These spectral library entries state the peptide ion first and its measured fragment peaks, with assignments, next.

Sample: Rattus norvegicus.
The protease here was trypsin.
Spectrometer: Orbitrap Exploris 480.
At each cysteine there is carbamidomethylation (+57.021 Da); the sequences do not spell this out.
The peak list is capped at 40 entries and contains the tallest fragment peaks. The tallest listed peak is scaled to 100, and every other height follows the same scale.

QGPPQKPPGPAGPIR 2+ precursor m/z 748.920
129.102 50
141.102 7
147.113 4
155.081 6 int(GP)
169.134 4
175.119 18 y1
185.092 4
186.124 11
200.103 4
212.139 4
226.119 20 int(PQ)
226.320 5
240.098 4
240.134 5
266.113 14 b3-NH3
283.141 8 b3
283.176 12
297.156 22
313.151 4
323.171 9 int(PPQ)
335.171 5
354.213 9 int(PQK)
380.193 14 b4
389.251 13
431.251 4 y9++
451.266 20 int(PPQK)
459.256 17
491.223 4 b5-NH3
607.855 4 y12++
618.336 5 b6-H2O
656.380 36 y13++
739.916 29 parent-H2O++
740.411 49 parent-NH3++
764.441 9 y8
786.412 6
861.494 100 y9
924.493 4
982.531 15
989.589 11 y10
1214.700 15 y12
Match confidence: high